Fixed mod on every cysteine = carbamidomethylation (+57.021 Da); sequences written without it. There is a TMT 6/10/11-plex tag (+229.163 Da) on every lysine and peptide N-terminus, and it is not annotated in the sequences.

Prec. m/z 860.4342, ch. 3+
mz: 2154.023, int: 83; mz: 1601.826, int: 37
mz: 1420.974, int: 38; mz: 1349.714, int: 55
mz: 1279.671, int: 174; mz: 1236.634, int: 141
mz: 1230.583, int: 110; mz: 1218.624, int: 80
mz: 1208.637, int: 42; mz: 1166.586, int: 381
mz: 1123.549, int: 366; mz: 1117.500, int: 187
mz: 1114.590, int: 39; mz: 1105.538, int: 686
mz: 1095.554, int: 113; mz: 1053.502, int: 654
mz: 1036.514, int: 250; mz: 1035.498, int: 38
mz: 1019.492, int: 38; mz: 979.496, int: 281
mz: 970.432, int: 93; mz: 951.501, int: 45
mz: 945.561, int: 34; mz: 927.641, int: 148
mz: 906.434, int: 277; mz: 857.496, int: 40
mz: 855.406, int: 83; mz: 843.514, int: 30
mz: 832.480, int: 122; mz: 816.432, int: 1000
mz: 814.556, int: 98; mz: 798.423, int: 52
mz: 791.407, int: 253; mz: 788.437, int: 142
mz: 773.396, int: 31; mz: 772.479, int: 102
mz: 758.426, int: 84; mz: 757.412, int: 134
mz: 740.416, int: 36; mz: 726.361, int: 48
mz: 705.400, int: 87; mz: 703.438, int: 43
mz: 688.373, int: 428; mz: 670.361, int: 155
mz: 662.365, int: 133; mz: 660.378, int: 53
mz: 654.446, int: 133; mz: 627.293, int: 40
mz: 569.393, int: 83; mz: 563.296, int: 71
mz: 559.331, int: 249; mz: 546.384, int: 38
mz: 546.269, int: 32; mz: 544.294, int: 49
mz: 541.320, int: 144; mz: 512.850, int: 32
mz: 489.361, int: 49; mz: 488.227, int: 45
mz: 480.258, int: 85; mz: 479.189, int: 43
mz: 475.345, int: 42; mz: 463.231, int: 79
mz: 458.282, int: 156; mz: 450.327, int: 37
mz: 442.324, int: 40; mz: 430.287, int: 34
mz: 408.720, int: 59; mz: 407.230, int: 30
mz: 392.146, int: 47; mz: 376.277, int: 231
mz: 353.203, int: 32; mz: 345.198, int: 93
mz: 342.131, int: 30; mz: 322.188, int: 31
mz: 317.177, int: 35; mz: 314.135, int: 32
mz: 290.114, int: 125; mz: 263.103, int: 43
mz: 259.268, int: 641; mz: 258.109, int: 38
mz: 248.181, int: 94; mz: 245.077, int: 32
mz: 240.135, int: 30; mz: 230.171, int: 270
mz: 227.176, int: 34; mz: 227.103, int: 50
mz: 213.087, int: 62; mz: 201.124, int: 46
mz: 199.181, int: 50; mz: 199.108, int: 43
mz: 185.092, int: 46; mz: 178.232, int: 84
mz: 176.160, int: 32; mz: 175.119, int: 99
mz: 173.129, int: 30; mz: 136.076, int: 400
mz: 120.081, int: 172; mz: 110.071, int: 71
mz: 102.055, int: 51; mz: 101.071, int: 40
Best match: DITEQYGSLLIFDEVM[Oxidation]TGFR (99%)
Mods: oxidation on M16
Formula: C113[13C]4H180N25[15N]O37S
Mass error: -0.8 ppm
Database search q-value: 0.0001
Source protein: Glutamate-1-semialdehyde 2,1-aminomutase (hemL, P30949)
Protein's organism: Bacillus subtilis
Neutral mass: 2578.281 Da
Order not fixed by the main ion series: T17-G18
Identified fragments:
Q immonium	101.071
E immonium	102.055
F immonium	120.081
Y immonium	136.076
internal SL-CO	173.129
y1+	175.119
internal LL-CO	199.181
internal SL	201.124
internal LL	227.176
tag ion	230.171
internal DE	245.077
internal EQ	258.109
internal FD	263.103
y2+	322.188
b1+	345.198
internal FDE	392.146
a2+	430.287
b2+	458.282
y4-NH3+	463.231
y4+	480.258
b3-H2O+	541.320
b3+	559.331
y5-CH4SO+	563.296
y5+	627.293
a4+	660.378
y6-CH4SO+	662.365
b4-H2O+	670.361
b4+	688.373
y6+	726.361
a5+	788.437
y7-CH4SO+	791.407
b5-H2O+	798.423
b5+	816.432
y7+	855.406
y8-CH4SO+	906.434
a6+	951.501
y8+	970.432
b6+	979.496
b7-NH3+	1019.492
b7+	1036.514
y9-CH4SO+	1053.502
a8+	1095.554
b8-H2O+	1105.538
y9+	1117.500
b8+	1123.549
y10-CH4SO+	1166.586
a9+	1208.637
b9-H2O+	1218.624
y10+	1230.583
b9+	1236.634
y11-CH4SO+	1279.671
b10+	1349.714

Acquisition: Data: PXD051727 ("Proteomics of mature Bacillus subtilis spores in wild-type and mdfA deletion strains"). The sample comes from Bacillus subtilis PY79. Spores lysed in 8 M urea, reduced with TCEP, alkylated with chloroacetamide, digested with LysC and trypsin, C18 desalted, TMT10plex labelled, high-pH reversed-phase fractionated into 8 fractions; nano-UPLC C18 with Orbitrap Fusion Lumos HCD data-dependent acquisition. Conditions of this sample: strain: PY79; material: mature spores; extract: high pH reversed-phase peptide fraction; fraction: 4. Digestion: trypsin.